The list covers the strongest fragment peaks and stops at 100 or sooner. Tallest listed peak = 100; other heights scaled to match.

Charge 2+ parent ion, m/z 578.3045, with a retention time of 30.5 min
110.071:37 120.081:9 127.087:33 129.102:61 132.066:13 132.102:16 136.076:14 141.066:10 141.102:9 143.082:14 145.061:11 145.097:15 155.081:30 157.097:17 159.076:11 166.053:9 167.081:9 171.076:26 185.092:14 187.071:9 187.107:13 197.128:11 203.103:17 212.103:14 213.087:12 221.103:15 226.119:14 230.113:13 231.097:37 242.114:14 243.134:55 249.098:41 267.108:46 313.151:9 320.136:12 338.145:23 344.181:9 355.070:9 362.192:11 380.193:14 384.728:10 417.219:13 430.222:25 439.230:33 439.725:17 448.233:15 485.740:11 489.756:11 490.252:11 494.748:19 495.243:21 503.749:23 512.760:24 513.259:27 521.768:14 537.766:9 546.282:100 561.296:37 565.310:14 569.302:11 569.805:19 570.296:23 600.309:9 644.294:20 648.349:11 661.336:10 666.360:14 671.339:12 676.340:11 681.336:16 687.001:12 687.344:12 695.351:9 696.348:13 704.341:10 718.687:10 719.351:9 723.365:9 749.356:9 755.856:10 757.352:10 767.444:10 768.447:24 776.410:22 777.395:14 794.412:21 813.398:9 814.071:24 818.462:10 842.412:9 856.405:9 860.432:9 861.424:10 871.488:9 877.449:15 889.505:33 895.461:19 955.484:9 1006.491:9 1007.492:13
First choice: EHAKVTQTEL
Est. probability: 0.99
Elemental formula: C49H82N14O18; Monoisotopic mass: 1154.5932 Da; Bonds covered: 7 of 9; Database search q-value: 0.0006; From protein: A-kinase anchor protein 9 (AKAP9, Q99996); Location: 1869-1878; Measured neutral mass: 1154.594 Da
Annotation: 110.071 = immonium H, 132.102 = y1, 243.134 = y2-H2O, 249.098 = b2-H2O, 267.108 = b2, 320.136 = b3-H2O, 338.145 = b3, 344.181 = y3-H2O, 362.192 = y3, 439.230 = b8-H2O++, 439.725 = b8-NH3++, 448.233 = b8++, 490.252 = y4, 503.749 = b9-H2O++, 512.760 = b9++, 513.259 = b9++ isotope, 565.310 = b5, 569.302 = prec-H2O++, 648.349 = b6-H2O, 666.360 = b6, 776.410 = b7-H2O, 777.395 = b7-NH3, 794.412 = b7, 818.462 = y7, 871.488 = y8-H2O, 877.449 = b8-H2O, 889.505 = y8, 895.461 = b8, 1006.491 = b9-H2O, 1007.492 = b9-NH3

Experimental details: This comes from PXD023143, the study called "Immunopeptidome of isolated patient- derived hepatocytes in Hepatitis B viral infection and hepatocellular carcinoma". The sample was sourced from Homo sapiens. Conditions of this sample: extract: HLA-I bound peptides (immunoprecipitation). These are peptides measured without any protease digest. MS2 spectra: HCD, acquired on Orbitrap Fusion Lumos.